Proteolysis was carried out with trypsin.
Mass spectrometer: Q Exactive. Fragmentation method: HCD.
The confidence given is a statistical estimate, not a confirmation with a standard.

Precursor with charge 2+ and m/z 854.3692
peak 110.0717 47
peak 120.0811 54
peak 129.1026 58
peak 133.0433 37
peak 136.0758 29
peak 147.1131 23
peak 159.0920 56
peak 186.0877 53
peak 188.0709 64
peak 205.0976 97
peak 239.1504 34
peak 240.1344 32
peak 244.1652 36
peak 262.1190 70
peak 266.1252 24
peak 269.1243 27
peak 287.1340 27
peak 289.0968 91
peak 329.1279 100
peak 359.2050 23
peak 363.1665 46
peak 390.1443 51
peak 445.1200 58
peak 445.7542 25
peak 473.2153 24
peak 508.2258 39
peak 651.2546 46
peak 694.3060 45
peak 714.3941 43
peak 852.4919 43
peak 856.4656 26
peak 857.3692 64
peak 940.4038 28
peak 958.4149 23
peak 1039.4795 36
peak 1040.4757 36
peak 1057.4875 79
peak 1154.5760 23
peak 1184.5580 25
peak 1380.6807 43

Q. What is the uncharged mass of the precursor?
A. 1706.724 Da, calculated as (m/z − 1.00728) × 2.

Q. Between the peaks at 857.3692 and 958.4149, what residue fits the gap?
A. The residue mass of threonine (T) is 101.0477, which matches the gap of 101.0457.

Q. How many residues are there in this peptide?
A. The peptide has 13 residues.

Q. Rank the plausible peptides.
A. HQNQWYTVC[Carbamidomethyl]QTGW, 99%

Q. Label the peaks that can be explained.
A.
mz,ion
110.0717,Imm-H
133.0433,Imm-C(cam)
136.0758,Imm-Y
159.0920,Imm-W
205.0976,y1
262.1190,y2
266.1252,b2
269.1243,internal-QTG-H2O
287.1340,internal-QTG
289.0968,internal-C[Carbamidomethyl]Q
363.1665,y3
390.1443,internal-C[Carbamidomethyl]QT
473.2153,y4-H2O
508.2258,b4
651.2546,y5
694.3060,b5
857.3692,b6
940.4038,b7-H2O
958.4149,b7
1039.4795,b8-H2O
1040.4757,b8-H2O 13C
1057.4875,b8

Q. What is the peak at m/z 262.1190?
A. The identity of the m/z 262.1190 peak is y2: the last 2 residues (GW), charge 1+.